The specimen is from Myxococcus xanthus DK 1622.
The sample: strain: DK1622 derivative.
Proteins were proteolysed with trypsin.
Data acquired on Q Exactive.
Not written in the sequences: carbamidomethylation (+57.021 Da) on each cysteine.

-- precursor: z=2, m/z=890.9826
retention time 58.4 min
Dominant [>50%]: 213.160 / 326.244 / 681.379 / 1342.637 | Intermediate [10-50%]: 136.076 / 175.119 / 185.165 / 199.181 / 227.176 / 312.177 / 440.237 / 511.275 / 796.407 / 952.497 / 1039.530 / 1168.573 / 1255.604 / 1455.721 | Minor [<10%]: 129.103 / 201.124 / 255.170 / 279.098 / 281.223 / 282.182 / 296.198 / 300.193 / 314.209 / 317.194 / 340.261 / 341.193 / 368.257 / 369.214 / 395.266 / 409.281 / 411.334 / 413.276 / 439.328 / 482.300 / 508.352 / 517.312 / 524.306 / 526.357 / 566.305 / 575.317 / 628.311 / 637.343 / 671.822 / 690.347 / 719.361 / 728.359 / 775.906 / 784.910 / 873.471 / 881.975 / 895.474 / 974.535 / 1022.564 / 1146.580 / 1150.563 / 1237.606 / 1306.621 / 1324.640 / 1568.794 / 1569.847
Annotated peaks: 175.12 -> y1; 312.18 -> y2; 440.24 -> y3; 511.28 -> y4; 681.38 -> y6; 796.41 -> y7; 895.47 -> y8; 952.50 -> y9; 1039.53 -> y10; 1168.57 -> y11; 1255.60 -> y12; 628.31 -> y12++; 1342.64 -> y13; 671.82 -> y13++; 1455.72 -> y14; 728.36 -> y14++; 1568.79 -> y15; 784.91 -> y15++; 213.16 -> b2; 326.24 -> b3; 439.33 -> b4; 526.36 -> b5; 1150.56 -> y11-H2O; 719.36 -> y14-H2O++; 775.91 -> y15-H2O++; 508.35 -> b5-H2O; 185.17 -> a2; 411.33 -> a4; 881.98 -> precursor-H2O++; 199.18 -> internal LL-CO; 201.12 -> internal LS; 227.18 -> internal LL; 296.20 -> internal LLS-H2O; 314.21 -> internal LLS; 340.26 -> internal LLL
First choice: VLLLSSESGVDGLAQHR
Conf.: 99%
Next best: none found
Formula: C76H129N23O26; Precursor error: +1.5 ppm; Intensity explained: 83%; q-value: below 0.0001; Protein's organism: Myxococcus xanthus; Order not shown by the fragments: V1-L2, G12-L13